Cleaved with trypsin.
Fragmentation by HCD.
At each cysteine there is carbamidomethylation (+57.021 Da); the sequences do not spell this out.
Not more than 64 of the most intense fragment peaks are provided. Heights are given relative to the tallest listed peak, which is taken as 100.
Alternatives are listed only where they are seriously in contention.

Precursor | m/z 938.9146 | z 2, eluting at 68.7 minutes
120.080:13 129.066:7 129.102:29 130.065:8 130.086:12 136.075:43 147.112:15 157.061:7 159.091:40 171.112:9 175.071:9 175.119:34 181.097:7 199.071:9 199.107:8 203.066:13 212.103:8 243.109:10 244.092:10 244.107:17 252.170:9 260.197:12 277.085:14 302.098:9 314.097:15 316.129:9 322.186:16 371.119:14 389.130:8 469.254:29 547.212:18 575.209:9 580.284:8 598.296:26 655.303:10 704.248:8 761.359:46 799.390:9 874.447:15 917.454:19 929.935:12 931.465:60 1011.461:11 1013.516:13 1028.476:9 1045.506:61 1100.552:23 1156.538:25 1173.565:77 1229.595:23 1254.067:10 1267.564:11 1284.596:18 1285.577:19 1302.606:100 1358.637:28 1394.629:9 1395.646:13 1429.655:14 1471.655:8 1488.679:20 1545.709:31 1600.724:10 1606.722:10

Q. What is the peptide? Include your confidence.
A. {"N[+0.9840]SEGWEQNGLYEFFR": "99%"}

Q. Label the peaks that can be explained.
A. 1302.61 y10; 1173.57 y9; 1045.51 y8; 931.47 y7; 761.36 y5; 136.08 Y immonium; 159.09 W immonium; 175.12 y1; 1545.71 y12; 469.25 y3; 598.30 y4; 1156.54 y9-NH3; 1488.68 y11; 1285.58 y10-NH3; 547.21 a5; 1284.60 y10-H2O; 244.11 int. GW; 322.19 y2; 314.10 b3-H2O; 874.45 y6; 371.12 b4-H2O; 120.08 F immonium; 203.07 b2; 243.11 int. QN; 171.11 int. GL; 1028.48 y8-NH3; 316.13 int. WE; 175.07 a2; 575.21 b5; 704.25 b6; 389.13 b4; 580.28 y4-H2O; 1471.66 y11-NH3

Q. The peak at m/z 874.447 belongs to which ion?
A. m/z 874.447 represents y6, namely the last 6 residues (LYEFFR), charge 1+.

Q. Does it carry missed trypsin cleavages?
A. No, none.